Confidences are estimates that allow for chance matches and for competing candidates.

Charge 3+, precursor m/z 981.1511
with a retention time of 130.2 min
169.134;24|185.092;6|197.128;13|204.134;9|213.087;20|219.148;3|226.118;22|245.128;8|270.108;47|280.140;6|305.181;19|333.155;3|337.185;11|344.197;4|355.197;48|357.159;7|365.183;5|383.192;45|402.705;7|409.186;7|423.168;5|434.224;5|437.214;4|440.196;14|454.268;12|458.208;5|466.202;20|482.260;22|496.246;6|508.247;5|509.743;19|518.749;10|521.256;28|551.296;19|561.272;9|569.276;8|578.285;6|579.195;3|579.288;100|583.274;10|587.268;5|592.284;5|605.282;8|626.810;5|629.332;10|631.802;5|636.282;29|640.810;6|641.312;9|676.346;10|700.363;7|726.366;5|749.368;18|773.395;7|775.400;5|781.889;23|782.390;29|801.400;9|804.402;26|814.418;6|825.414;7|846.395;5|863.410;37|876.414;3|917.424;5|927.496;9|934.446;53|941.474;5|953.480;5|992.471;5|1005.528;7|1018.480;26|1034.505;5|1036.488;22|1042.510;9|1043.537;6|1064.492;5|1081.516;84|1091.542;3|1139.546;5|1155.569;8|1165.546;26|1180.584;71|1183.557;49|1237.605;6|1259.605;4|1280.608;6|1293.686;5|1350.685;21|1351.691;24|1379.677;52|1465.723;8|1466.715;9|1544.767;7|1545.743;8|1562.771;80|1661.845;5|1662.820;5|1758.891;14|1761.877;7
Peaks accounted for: y2 204.134; y3 305.181; y4 434.224; y5 521.256; y6 636.282; y7 749.368; y8 863.410; y9 934.446; y10 1081.516; y11 1180.584; y13 1350.685; y14 1465.723; y15 1562.771; y15 2+ 781.889; y16 1661.845; y17 1758.891; y18 2+ 953.480; b3 280.140; b4 409.186; b5 466.202; b6 579.288; b7 676.346; b8 804.402; b8 2+ 402.705; b10 1036.488; b10 2+ 518.749; b11 1183.557; b11 2+ 592.284; b12 1280.608; b12 2+ 640.810; b13 1379.677; b17 1761.877; y8-NH3 846.395; y10-NH3 1064.492; y15-H2O 1544.767; y15-NH3 1545.743; b6-H2O 561.272; b9-H2O 917.424; b10-H2O 1018.480; b10-H2O 2+ 509.743; b11-H2O 1165.546; b11-H2O 2+ 583.274; b12-H2O 2+ 631.802; a6 551.296; a11 1155.569; a13 1351.691; int PV-CO 169.134; int PD-CO 185.092; int PV 197.128; int PD 213.087; int PQ 226.118; int FP 245.128; int PDG 270.108; int FAN 333.155; int FPV 344.197; int PQM 357.159; int PDGI 383.192; int HEGL 437.214; int PQMT 458.208; int PDGIV 482.260; int PDGIVF 629.332; b12 2+ isotope 641.312; y15 2+ isotope 782.390; y14 isotope 1466.715
Ranked matches:
  AAHEGLPQMTFPVPDGIVFANIDSETGK (firm)
PTMs: none
Chemical formula: C131H201N33O42S
Theoretical neutral mass: 2940.4328 Da
Share of listed intensity explained: 83%
Cleavages seen: 22 of 27
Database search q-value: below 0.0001
Protein: Penicillin-binding protein 1A (B9G79_17495, A0A1Z3NCN7)
Taxon: Bdellovibrio bacteriovorus
Neutral mass: 2940.431 Da
Order taken from the database: A1-H3, M9-T10, G16-I17, G27-K28

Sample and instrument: Experimental condition: organism: Bdellovibrio bacteriovorus; material: cells; extract: whole cell extract; method: Q Exactive, HCD, 120 min gradient. The peptides come from proteins digested with trypsin. Frag. method: HCD.